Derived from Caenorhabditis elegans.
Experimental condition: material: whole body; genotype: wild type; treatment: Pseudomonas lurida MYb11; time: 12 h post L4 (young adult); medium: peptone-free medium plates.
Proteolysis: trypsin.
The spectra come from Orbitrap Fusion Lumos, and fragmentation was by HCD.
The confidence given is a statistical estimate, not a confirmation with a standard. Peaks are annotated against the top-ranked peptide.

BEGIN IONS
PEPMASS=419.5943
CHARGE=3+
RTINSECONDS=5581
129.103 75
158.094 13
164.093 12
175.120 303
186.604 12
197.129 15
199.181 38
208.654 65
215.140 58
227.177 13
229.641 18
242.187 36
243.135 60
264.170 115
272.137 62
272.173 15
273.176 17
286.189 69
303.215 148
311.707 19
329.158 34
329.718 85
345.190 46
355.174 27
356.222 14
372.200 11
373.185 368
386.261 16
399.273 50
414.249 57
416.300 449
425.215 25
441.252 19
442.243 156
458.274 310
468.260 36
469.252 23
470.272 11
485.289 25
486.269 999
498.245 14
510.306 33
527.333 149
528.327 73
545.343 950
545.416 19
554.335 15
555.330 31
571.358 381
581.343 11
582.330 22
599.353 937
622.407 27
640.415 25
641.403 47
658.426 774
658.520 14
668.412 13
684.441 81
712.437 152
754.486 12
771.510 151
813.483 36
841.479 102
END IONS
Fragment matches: 175.120: y1, 416.300: y3, 208.654: y3^2, 658.426: y5, 329.718: y5^2, 599.353: b5, 841.479: b7, 485.289: b8^2, 158.094: y1-NH3, 399.273: y3-NH3, 640.415: y5-H2O, 641.403: y5-NH3, 581.343: b5-H2O, 582.330: b5-NH3, 571.358: a5, 813.483: a7, 486.269: internal SLER, 527.333: internal REIK
Match: ISLEREIKIR [35%] / ISLERIEKIR [15%] / NVLSALEIIKR isolated at M+1 [10%] / anything else [40%]